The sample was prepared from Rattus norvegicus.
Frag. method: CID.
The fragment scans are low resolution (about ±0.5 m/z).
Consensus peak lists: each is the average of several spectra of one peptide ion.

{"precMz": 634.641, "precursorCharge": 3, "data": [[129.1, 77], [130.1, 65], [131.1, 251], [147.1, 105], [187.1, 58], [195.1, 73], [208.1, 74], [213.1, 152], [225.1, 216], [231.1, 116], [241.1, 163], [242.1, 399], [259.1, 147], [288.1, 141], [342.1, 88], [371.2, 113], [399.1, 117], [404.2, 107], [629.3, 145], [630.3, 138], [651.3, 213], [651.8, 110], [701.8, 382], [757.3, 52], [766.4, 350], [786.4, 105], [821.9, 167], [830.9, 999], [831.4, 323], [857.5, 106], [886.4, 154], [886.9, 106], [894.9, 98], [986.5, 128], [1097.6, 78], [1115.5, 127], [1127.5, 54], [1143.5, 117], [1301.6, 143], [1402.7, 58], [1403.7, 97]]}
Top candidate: LQEETGEEEARPESGLK (99%)
Chemical formula: C78H128N22O33 | Source protein: Chloride intracellular channel protein 6 (Clic6, Q811Q2) | Organism: Rattus norvegicus | Order not shown by the fragments: G6-E7, R11-E13, S14-G15
Peaks accounted for:
129.1,y1-H2O
131.1,y2^2
147.1,y1
225.1,b2-NH3
242.1,b2
371.2,b3
404.2,y4
651.3,y12^2
701.8,y13^2
757.3,y14-H2O^2
766.4,y14^2
786.4,y7
821.9,b15^2 or y15-H2O^2
830.9,y15^2
857.5,y8
894.9,y16^2
986.5,y9
1097.6,y10-H2O
1115.5,y10
1301.6,y12
1402.7,y13